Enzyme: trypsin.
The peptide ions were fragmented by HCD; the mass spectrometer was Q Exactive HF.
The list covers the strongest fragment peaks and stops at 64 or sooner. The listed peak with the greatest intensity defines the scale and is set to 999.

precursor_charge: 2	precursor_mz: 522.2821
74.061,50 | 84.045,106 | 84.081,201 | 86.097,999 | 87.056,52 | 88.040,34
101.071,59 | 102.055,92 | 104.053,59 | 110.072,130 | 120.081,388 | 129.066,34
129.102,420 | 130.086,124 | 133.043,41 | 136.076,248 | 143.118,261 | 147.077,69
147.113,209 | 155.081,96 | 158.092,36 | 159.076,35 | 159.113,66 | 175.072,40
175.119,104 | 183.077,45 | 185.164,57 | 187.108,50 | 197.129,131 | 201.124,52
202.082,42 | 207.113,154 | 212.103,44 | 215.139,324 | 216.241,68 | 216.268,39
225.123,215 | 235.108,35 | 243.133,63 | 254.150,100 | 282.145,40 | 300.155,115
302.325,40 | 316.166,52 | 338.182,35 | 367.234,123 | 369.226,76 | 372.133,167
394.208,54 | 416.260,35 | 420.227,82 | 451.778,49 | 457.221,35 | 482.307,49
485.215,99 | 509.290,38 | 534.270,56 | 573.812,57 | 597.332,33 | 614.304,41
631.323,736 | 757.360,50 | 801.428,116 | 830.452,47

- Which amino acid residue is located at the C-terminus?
  K = lysine.

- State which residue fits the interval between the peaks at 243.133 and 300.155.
  The observed gap, 57.022, agrees with the residue mass of glycine (G), 57.021.

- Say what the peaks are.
  84.045 -> imm. E-H2O, 84.081 -> imm. K-NH3, 86.097 -> imm. L/I, 87.056 -> imm. N, 102.055 -> a1+, 129.102 -> y1-H2O+, 130.086 -> y1-NH3+, 133.043 -> imm. C(cam), 147.113 -> y1+, 212.103 -> int. PN, 215.139 -> a2+, 225.123 -> b2-H2O+, 243.133 -> b2+, 282.145 -> b3-H2O+, 300.155 -> b3+, 316.166 -> y5++, 372.133 -> int. PNC(cam), 420.227 -> y3+, 485.215 -> int. IPNC(cam), 534.270 -> y4+, 631.323 -> y5+, 801.428 -> y7+

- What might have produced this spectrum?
  ELGIPNC(cam)IK (high)